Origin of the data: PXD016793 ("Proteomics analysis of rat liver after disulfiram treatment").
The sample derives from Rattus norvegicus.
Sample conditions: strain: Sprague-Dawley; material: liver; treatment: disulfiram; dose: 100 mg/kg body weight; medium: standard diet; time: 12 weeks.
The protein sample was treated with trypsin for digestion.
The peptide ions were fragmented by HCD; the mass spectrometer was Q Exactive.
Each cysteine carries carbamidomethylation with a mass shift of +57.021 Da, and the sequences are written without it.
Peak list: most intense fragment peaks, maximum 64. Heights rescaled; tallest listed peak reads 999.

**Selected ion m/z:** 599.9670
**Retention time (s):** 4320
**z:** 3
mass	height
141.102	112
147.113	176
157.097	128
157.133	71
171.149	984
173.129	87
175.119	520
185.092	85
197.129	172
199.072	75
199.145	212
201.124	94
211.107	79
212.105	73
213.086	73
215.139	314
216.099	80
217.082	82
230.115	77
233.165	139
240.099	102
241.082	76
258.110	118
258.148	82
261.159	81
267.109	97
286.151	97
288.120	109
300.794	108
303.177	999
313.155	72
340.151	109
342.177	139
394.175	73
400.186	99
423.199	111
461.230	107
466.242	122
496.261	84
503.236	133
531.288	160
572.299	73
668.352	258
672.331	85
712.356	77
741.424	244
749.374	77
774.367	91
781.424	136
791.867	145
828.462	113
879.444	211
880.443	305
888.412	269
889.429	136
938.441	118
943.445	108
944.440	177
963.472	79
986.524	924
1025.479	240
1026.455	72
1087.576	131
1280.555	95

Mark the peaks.
- y1 +R, 175.119
- y2 +Q, 303.177
- y4 +LD, 531.288
- y6 +EN, 774.367
- y7 +N, 888.412
- y8 +H, 1025.479
- b2 +VV, 199.145
- y2-NH3, 286.151
- y3-H2O, 400.186
- y13-NH3++, 791.867
- a2, 171.149

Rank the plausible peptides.
VVQEFGLHNENLDQR, probability 99%